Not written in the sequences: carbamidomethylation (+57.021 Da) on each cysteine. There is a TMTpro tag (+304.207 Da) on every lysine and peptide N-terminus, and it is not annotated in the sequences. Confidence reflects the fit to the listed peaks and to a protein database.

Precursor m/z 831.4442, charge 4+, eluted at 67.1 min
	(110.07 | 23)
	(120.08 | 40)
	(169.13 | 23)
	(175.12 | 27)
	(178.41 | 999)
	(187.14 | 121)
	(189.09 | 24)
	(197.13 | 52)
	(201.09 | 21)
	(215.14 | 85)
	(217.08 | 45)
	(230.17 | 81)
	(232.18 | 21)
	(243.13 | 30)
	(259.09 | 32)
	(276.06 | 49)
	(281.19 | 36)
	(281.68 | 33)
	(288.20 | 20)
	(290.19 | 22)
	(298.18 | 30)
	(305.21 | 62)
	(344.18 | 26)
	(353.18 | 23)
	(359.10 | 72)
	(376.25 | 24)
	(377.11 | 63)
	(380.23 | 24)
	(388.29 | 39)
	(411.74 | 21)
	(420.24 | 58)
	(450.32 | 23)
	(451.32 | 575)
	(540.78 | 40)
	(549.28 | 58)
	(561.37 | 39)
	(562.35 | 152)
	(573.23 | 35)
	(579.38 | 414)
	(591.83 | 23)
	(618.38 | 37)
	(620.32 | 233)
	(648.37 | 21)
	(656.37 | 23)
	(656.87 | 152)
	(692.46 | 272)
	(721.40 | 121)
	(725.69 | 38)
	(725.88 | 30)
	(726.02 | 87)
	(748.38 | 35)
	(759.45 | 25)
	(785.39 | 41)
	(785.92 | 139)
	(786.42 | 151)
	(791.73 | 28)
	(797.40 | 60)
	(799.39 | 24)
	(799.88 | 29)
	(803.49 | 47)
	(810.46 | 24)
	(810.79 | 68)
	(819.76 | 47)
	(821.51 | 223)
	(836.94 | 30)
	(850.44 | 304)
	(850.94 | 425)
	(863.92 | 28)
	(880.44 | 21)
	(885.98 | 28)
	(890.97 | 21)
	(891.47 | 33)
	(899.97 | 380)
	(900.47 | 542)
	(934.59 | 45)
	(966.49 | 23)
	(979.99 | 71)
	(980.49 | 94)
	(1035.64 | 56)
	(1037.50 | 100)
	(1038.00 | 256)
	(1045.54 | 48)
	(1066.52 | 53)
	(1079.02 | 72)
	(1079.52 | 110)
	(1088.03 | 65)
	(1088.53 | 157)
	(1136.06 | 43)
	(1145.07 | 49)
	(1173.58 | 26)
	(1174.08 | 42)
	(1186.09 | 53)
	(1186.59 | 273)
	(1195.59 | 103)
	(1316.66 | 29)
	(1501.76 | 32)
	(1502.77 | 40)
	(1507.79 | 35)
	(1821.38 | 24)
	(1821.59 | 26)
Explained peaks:
int(TL-CO)	187.14
int(DT-CO)	189.09
int(TL-H2O)	197.13
int(EA)	201.09
int(TL)	215.14
int(DT)	217.08
int(IE)	243.13
int(EE)	259.09
int(CD)	276.06
y2-NH3^2	281.68
y2^2	290.19
intact tag	305.21
int(TIE)	344.18
int(CDT-H2O)	359.10
int(CDT)	377.11
b1	420.24
y1	451.32
b2	549.28
y2-H2O	561.37
y2-NH3	562.35
y2	579.38
b3	620.32
b6^2	656.87
y3	692.46
b7^2	721.40
b8^2	785.92
b8^2 isotope	786.42
y4-H2O	803.49
y4	821.51
b9^2	850.44
b9^2 isotope	850.94
b5	880.44
b10-H2O^2	890.97
b10-H2O^2 isotope	891.47
b10^2	899.97
b10^2 isotope	900.47
y5	934.59
b11^2	979.99
b11^2 isotope	980.49
y6	1035.64
b12^2	1037.50
b13-H2O^2	1079.02
b13-NH3^2	1079.52
b13^2	1088.03
b13^2 isotope	1088.53
b14-NH3^2	1136.06
b15-H2O^2	1186.09
b15-NH3^2	1186.59
Best match: DEAPYKEEEVCDTLTIELQK, probability 99%
Modifications: only the fixed ones
Elemental formula: C127[13C]21H239N27[15N]6O49S
Precursor mass error: +0.2 ppm
Bond coverage: 18 of 19
Species: Homo sapiens

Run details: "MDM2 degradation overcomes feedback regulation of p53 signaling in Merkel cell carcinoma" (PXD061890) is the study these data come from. Biological source: Homo sapiens. The study tests whether degrading MDM2 (KTX-049, KT-253) activates p53 more potently than inhibiting it (DS-3032) in Merkel cell carcinoma. In this dataset, virus-positive MCC cell lines MKL-1 and WaGa were treated in triplicate with DMSO, KTX-049 or DS-3032 for 1 or 24 h. Their proteomes were profiled by TMT multiplexing, with each run being one fraction of a cell-line plex. The digestion used trypsin. These are HCD spectra acquired on Orbitrap Fusion Lumos.